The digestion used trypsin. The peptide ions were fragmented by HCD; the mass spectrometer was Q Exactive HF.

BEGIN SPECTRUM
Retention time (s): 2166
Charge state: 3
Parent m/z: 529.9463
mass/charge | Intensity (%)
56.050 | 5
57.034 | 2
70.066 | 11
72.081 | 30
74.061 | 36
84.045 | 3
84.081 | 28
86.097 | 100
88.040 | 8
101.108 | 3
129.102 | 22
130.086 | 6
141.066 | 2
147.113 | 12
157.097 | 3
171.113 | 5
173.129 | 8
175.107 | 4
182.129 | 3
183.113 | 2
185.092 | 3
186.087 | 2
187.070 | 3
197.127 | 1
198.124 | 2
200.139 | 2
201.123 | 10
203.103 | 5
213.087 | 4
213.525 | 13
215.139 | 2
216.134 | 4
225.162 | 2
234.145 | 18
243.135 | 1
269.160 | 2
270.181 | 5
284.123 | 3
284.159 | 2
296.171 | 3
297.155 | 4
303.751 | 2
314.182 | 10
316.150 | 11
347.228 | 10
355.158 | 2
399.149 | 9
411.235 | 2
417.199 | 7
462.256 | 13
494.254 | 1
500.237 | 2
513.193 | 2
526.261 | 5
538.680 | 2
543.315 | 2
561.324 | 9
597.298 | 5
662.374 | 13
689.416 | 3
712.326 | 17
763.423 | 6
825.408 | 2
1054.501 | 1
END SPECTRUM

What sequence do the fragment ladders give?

Precursor at m/z 529.9463 and 3+, hence neutral mass 1586.817 Da.

Beginning at water plus a proton (19.018), read the y ions from the C-terminus:
y1 147.113: +128.095 = K
y2 234.145: +87.032 = S
y3 347.228: +113.083 = L/I
y4 462.256: +115.028 = D
y5 561.324: +99.068 = V
y6 662.374: +101.050 = T
y7 763.423: +101.049 = T
From: last y ion; to: whole peptide (MH+); difference: 824.40 = a gap of unknown composition

b ions: N-terminus first, starting mass one proton (1.007):
b2 200.139: +199.132 = a gap that could be A + K
b3 314.182: +114.043 = N
b4 411.235: +97.053 = P
b5 526.261: +115.026 = D
b6 597.298: +71.037 = A
b7 712.326: +115.028 = D
b8 825.408: +113.082 = L/I

Together the steps give [199.132 Da]NPDADLTTVDLSK, with each open stretch written as its mass. Any L could be I.

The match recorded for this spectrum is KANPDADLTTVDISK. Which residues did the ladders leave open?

199.132 Da is KA, whose residues add up to 199.132.
Its calculated mass is 1586.815 Da, and the precursor gives 1586.817.

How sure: very high, 99%
Peak identities:
70.066: P immonium
72.081: V immonium
74.061: y1^2+
84.081: K-NH3 immonium
86.097: L/I immonium
88.040: D immonium
101.108: a1
129.102: y1-H2O
130.086: y1-NH3
147.113: y1
173.129: internal TV-CO
175.107: internal TT-CO
182.129: b2-H2O
183.113: b2-NH3
185.092: internal PD-CO
186.087: internal AN
187.070: internal DA
197.127: internal LT-H2O
200.139: b2
201.123: internal TV
203.103: internal TT
213.087: internal PD
215.139: internal LT
216.134: y2-H2O
234.145: y2
284.123: internal PDA
296.171: b3-H2O
297.155: b3-NH3
314.182: b3
316.150: internal TVD
347.228: y3
399.149: internal PDAD
411.235: b4
417.199: internal TTVD
462.256: y4
526.261: b5
543.315: y5-H2O
561.324: y5
597.298: b6
662.374: y6
712.326: b7
763.423: y7
825.408: b8